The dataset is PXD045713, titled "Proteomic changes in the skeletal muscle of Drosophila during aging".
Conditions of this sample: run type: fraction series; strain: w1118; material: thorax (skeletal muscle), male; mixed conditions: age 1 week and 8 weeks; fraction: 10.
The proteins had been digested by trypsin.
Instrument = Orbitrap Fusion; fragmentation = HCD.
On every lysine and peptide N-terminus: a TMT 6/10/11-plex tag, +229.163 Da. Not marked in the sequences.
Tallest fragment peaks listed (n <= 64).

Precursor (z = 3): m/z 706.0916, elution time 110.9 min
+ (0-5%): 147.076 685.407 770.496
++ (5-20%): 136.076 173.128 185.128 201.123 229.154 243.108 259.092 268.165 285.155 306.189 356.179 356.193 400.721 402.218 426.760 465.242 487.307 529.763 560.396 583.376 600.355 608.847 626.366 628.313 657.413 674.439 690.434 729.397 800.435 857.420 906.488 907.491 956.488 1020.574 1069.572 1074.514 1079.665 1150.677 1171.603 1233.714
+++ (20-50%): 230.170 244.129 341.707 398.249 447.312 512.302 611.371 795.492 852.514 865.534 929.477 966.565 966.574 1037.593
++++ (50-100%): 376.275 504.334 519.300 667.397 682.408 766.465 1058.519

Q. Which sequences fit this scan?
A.
1. GPQVALGNALTVVYQK	99%

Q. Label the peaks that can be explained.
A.
376.28,y1
504.33,y2
667.40,y3
766.47,y4
865.53,y5
966.57,y6
1079.67,y7
512.30,b3
611.37,b4
682.41,b5
795.49,b6
852.51,b7
966.57,b8
1037.59,b9
1150.68,b10
487.31,y2-NH3
1020.57,b9-NH3
1233.71,b11-H2O
583.38,a4
173.13,int(TV-CO)
185.13,int(AL)
201.12,int(TV)
243.11,int(GNA)
285.16,int(LGN)
356.19,int(ALGN)
136.08,imm(Y)
230.17,whole tag

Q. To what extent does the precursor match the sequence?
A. Taking 706.0892 as the calculated m/z, the error equals +3.4 ppm.